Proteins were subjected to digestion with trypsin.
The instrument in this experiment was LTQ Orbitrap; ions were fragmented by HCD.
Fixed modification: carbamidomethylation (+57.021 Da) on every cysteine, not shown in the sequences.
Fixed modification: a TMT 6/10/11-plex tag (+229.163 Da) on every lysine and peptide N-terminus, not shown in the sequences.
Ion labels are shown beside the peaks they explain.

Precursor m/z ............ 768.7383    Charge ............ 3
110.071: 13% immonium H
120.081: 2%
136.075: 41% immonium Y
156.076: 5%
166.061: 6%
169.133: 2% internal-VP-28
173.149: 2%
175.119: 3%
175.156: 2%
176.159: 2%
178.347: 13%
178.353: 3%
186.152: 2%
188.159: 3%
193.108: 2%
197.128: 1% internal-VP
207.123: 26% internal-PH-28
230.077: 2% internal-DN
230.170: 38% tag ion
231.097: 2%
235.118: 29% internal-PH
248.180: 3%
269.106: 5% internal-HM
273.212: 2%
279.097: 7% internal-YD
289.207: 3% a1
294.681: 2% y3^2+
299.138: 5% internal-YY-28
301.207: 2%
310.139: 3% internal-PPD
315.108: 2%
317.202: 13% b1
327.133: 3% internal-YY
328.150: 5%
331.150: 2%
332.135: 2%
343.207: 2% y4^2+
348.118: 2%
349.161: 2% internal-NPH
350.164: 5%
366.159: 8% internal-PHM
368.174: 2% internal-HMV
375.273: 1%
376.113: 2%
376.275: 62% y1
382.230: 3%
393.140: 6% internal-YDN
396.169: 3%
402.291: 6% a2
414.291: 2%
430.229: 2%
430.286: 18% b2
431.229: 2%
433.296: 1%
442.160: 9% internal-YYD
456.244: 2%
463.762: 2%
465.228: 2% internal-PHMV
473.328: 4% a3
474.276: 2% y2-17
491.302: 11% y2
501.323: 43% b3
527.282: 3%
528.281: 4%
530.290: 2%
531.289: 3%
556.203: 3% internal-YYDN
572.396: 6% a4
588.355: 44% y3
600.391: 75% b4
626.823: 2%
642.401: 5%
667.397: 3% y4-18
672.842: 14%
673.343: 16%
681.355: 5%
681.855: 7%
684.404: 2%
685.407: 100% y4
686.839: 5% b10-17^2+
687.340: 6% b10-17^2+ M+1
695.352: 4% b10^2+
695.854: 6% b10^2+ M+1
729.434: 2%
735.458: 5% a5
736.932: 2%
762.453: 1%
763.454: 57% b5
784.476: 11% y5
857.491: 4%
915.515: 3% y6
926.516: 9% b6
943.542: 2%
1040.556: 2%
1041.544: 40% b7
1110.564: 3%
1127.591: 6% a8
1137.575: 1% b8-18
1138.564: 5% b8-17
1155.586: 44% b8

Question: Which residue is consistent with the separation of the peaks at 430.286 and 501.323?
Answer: The separation is 71.037, consistent with alanine (A) at residue mass 71.037.

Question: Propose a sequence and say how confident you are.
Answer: SIAVYYDNPHMVPPDK, probability 0.99

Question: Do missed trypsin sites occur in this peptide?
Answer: No.

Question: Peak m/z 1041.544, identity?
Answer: m/z 1041.544 is b7: the first 7 residues (SIAVYYD), charge 1+.